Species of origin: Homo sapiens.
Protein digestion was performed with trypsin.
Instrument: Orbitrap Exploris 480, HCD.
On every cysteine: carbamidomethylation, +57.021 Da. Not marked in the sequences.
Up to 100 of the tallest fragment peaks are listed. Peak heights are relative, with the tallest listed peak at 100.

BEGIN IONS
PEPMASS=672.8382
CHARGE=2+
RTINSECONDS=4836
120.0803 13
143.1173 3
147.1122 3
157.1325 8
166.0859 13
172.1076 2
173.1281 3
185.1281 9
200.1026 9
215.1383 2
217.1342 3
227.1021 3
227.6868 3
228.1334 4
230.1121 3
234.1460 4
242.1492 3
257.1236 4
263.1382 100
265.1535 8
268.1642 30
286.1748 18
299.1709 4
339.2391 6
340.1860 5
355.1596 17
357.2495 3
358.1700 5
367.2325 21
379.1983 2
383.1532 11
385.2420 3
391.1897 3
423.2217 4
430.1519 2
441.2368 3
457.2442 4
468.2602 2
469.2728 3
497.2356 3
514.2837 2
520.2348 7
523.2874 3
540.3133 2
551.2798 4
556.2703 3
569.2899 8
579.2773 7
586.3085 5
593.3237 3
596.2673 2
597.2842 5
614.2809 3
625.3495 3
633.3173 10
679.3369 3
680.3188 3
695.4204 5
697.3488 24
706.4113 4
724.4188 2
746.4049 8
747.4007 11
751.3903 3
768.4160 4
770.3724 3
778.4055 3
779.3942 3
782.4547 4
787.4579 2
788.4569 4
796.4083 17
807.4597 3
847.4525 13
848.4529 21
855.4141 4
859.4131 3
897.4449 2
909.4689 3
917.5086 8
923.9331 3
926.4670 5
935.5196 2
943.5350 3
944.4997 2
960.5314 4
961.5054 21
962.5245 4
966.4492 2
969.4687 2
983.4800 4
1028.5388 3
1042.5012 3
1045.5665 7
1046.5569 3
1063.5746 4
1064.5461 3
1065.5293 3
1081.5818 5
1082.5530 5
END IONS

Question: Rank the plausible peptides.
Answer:
1) GGGEELAQLAGVPF - confident, 99%

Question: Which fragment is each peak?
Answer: immonium F 120.0803 | y_1 166.0859 | int. AGV 228.1334 | int. LAG 242.1492 | y_2 263.1382 | b_5 430.1519 | b_7-H2O 596.2673 | b_7 614.2809 | b_9 855.4141 | b_10 926.4670 | b_11-NH3 966.4492 | b_11 983.4800 | b_12-H2O 1064.5461 | b_12-NH3 1065.5293 | b_12 1082.5530

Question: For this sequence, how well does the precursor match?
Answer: theoretical_mz=672.8433; error=-7.6 ppm.

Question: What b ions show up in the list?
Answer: b5, b7, b9, b10, b11 and b12.

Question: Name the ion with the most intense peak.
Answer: The signal at m/z 263.1382 is annotated y_2: the last 2 residues (PF), charge 1+.

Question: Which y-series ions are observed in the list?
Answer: y1 and y2.